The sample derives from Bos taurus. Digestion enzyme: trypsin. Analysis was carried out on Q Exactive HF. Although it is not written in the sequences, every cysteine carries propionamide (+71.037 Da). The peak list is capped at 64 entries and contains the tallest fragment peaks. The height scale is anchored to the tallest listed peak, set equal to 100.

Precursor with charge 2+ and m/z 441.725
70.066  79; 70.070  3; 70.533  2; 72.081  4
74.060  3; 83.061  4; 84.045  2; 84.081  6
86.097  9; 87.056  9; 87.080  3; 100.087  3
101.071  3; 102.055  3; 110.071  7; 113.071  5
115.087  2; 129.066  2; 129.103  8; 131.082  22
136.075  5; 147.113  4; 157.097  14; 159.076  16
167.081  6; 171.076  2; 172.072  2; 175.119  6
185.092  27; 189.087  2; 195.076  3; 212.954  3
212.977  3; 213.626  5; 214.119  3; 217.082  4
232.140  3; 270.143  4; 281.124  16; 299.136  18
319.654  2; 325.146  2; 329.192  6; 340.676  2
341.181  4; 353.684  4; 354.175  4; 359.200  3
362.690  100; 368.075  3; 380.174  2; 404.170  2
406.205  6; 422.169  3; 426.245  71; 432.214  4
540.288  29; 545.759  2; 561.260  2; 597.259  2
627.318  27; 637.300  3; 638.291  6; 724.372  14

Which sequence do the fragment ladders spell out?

The precursor is at m/z 441.725, its charge is 2+, and its neutral mass is 881.435 Da.

Reading the y ions from the C-terminus, with water plus a proton (19.018) as the start:
y1 175.119: +156.101 = R
y2 232.140: +57.021 = G
y3 329.192: +97.052 = P
y4 426.245: +97.053 = P
y5 540.288: +114.043 = N
y6 627.318: +87.030 = S
y7 724.372: +97.054 = P
Last y -> MH+ (whole peptide): 158.07 = perhaps A + S, or G + T (order unknown)

These singly charged ions give only part of the sequence: <gap 158.07>PSNPPGR.

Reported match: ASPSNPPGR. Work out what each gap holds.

158.07: AS, 158.069 by calculation
Peptide mass: 881.436 Da (calculated).

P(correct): 99%
Labelled peaks:
m/z 175.119: y_1
m/z 232.140: y_2
m/z 329.192: y_3
m/z 426.245: y_4
m/z 213.626: y_4(2+)
m/z 540.288: y_5
m/z 627.318: y_6
m/z 724.372: y_7
m/z 362.690: y_7(2+)
m/z 406.205: y_8(2+)
m/z 159.076: b_2
m/z 353.684: y_7-H2O(2+)
m/z 354.175: y_7-NH3(2+)
m/z 131.082: a_2
m/z 157.097: SP-CO internal
m/z 167.081: SP-H2O internal
m/z 185.092: SP internal
m/z 281.124: PSN-H2O internal
m/z 299.136: PSN internal
m/z 70.066: imm. P
m/z 87.056: imm. N